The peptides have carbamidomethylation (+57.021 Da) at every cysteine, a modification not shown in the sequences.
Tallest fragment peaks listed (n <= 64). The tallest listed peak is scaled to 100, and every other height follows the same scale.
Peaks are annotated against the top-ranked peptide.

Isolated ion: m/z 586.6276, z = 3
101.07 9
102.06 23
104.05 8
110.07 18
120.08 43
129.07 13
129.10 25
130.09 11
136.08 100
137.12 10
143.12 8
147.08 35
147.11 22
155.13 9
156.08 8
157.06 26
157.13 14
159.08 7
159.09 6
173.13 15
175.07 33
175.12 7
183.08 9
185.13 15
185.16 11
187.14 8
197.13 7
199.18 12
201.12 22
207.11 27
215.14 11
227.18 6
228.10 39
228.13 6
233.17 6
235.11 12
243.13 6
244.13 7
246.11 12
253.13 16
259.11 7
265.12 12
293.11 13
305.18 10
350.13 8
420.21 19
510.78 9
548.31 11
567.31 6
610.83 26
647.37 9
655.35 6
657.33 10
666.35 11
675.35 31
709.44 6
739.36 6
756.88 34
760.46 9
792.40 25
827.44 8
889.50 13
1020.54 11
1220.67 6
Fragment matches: 147.11 = y1+ +K; 305.18 = y3+ +SA; 420.21 = y4+ +N[+0.9840]; 548.31 = y5+ +K; 647.37 = y6+ +V; 760.46 = y7+ +I; 889.50 = y8+ +E; 1020.54 = y9+ +M; 510.78 = y9++; 1220.67 = y11+ +SL; 610.83 = y11++; 675.35 = y12++ +E; 756.88 = y13++ +Y; 792.40 = y14++ +A; 175.07 = b2+ +SS; 246.11 = b3+ +A; 129.10 = y1-H2O+; 130.09 = y1-NH3+; 201.12 = y2-NH3+; 666.35 = y12-H2O++; 157.06 = b2-H2O+; 228.10 = b3-H2O+; 147.08 = a2+; 159.08 = SA internal; 215.14 = EI-CO internal; 243.13 = EI internal; 244.13 = KN[+0.9840] internal; 265.12 = YE-CO internal; 293.11 = YE internal; 102.06 = imm E; 104.05 = imm M; 136.08 = imm Y
Assignment: SSAYESLMEIVKN[+0.9840]SAK (prob. 99%)
Formula: C75H124N18O28S
Mass error: +3.2 ppm
Intensity explained: 64%
Bond coverage: 12 of 15
Species: Homo sapiens

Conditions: The sample derives from Homo sapiens. Recorded for this sample: material: prostate tissue (FFPE); method: Super-SILAC spike-in, Q Exactive; extract: whole cell protein extract, FASP, SAX fractionated. Digestion protease: trypsin. For these spectra the fragmentation method was HCD.